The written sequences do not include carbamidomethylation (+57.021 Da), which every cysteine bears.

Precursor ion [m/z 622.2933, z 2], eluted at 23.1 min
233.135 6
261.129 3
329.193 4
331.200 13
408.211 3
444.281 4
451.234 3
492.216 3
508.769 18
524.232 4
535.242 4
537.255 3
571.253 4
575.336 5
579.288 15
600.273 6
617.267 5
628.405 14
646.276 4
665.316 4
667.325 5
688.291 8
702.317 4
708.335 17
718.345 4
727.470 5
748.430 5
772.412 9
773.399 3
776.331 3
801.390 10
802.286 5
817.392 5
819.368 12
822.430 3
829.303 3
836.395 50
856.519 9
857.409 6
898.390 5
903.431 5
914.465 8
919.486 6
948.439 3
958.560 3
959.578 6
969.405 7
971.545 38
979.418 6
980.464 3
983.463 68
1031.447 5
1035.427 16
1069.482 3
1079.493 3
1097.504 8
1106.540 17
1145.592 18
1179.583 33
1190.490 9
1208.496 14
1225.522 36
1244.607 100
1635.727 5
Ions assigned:
y3 451.234
y4 579.288
y5 708.335
y6 836.395
y7 983.463
b2 261.129
b8 1069.482
y6-NH3 819.368
b6-NH3 776.331
a2 233.135
Call: M[Oxidation]LFQEQFER
Conf.: near certain
Monoisotopic mass: 1242.5703 Da | Error: +1.4 ppm | Share of listed intensity explained: 25% | Backbone bonds with an ion: 6 of 8 | Precursor neutral mass: 1242.572 Da

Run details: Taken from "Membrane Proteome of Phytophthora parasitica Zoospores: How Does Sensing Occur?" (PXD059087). Organism: Phytophthora nicotianae. Flagella and cell bodies separated, membrane proteins enriched (Mem-PER kit), SDS-PAGE gel bands trypsin-digested, C18 desalted; nanoElute C18 Aurora column, timsTOF Pro, positive DDA-PASEF, PEAKS label-free quantification. Sample details: material: zoospore flagella membrane fraction; time: zoospore stage; medium: V8 liquid medium, then 2% water agar for 7 days, zoospores released in water; extract: membrane-enriched (Mem-PER), SDS-PAGE gel band in-gel tryptic digest. Cleavage enzyme: trypsin. Instrument of acquisition: timsTOF Pro.